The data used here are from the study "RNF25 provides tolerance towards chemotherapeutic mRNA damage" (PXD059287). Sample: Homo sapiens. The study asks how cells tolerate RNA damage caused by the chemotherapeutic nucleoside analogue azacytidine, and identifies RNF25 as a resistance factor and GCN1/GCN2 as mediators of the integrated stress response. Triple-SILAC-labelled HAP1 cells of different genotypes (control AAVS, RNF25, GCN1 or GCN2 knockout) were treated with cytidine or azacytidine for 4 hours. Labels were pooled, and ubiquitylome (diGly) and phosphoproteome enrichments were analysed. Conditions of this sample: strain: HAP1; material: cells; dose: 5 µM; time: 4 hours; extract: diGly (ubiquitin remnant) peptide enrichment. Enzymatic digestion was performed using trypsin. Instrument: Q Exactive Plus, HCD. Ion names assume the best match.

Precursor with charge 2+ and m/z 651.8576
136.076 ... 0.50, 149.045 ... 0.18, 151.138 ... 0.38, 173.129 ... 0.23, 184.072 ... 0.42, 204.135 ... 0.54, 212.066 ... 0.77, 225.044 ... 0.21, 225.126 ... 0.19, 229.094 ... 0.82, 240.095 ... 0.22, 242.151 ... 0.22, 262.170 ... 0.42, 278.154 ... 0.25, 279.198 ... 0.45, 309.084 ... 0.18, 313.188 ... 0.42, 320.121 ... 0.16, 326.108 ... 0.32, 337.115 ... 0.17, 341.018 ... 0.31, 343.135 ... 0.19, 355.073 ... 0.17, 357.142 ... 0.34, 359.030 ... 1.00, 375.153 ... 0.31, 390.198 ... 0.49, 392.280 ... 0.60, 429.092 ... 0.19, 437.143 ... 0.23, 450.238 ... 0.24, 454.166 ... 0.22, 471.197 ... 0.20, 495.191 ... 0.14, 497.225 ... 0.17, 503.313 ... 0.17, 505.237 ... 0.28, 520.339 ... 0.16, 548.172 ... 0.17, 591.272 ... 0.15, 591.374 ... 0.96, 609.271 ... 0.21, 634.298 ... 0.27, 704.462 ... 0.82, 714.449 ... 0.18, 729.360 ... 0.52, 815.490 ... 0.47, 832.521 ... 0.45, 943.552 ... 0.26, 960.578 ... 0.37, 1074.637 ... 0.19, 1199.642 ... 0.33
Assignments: [(151.14, "y1"), (212.07, "b2-17"), (229.09, "b2"), (242.15, "internal-QL"), (262.17, "y2-17"), (279.20, "y2"), (313.19, "internal-QLA"), (326.11, "b3-17"), (343.14, "b3"), (392.28, "y3"), (454.17, "b4-17"), (471.20, "b4"), (503.31, "y4-17"), (520.34, "y4"), (591.37, "y5"), (704.46, "y6"), (815.49, "y7-17"), (832.52, "y7"), (943.55, "y8-17"), (960.58, "y8"), (1074.64, "y9")]
Rank 1: NNNQQLAQLQK[Label:2H(4)]
Estimated probability: 0.99
Modifications: a SILAC label on K11 | Theoretical neutral mass: 1301.6990 Da | Error: +1.3 ppm | Protein match: Nck-associated protein 1 (NCKAP1, Q9Y2A7) | Location: 71-81 | Protein's organism: Homo sapiens | Measured neutral mass: 1301.701 Da | Residues whose order the peaks leave open: none